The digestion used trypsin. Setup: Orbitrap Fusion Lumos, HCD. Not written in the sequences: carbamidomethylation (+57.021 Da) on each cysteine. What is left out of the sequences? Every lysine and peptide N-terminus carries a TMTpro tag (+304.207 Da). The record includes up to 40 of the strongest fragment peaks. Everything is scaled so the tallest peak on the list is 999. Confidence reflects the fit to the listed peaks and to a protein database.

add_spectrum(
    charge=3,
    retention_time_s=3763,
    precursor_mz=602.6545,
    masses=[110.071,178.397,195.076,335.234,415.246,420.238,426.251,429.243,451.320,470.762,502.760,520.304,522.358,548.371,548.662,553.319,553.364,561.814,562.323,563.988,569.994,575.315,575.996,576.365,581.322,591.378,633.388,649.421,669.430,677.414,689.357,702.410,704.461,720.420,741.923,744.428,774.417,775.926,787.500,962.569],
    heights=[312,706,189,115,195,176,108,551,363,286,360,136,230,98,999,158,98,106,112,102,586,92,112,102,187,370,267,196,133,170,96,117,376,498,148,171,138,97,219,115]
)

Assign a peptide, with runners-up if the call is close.
QSLSHM(+15.99)LS(+79.97)AK [99%]

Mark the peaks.
110.071 -> imm. H | 420.238 -> b5-H2O++ | 426.251 -> y5-H3PO4++ | 429.243 -> b5++ | 451.320 -> y1+ | 502.760 -> b6++ | 520.304 -> b2+ | 522.358 -> y2+ | 569.994 -> precursor-H3PO4+++ | 581.322 -> precursor-CH4SO+++ | 591.378 -> y3-H3PO4+ | 633.388 -> b3+ | 689.357 -> y3+ | 702.410 -> b4-H2O+ | 704.461 -> y4-H3PO4+ | 720.420 -> b4+

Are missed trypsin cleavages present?
No, none.

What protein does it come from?
Coatomer subunit beta (COPB1, P53618), residues 637 to 646.

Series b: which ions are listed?
b2, b3, b4, b5 and b6.

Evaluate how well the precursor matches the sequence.
The theoretical value, m/z 602.6541, yields a relative error of +0.7 ppm.